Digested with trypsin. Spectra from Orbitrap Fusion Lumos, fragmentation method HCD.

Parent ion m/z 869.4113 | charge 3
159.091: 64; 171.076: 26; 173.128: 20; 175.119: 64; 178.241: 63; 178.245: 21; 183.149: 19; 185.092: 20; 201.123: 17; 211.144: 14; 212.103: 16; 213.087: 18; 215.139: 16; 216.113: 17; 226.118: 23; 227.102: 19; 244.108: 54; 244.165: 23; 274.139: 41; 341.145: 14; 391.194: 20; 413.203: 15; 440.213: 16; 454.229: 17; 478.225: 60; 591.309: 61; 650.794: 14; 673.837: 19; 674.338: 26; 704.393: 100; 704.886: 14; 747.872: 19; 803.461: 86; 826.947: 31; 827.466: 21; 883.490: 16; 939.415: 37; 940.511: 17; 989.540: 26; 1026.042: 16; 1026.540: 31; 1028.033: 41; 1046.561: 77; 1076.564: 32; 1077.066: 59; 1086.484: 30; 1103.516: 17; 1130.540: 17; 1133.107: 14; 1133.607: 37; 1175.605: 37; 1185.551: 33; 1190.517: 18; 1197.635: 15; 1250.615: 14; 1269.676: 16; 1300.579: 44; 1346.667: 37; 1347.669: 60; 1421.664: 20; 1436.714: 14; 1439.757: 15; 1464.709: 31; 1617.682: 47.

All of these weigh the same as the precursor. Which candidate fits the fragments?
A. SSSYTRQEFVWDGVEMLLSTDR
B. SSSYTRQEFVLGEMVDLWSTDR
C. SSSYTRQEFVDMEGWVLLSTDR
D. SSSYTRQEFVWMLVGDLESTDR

Choice C, SSSYTRQEFVDMEGWVLLSTDR.

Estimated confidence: 99%
Annotation:
159.09 imm(W)
173.13 int LS-CO
175.12 y1
201.12 int LS
216.11 int GW-CO
244.11 int GW
391.19 y3
478.23 y4
591.31 y5
650.79 b11²⁺
704.39 y6
803.46 y7
939.42 b8
989.54 y8
1046.56 y9
1086.48 b9
1175.61 y10
1185.55 b10
1300.58 b11
1421.66 y12
1617.68 b14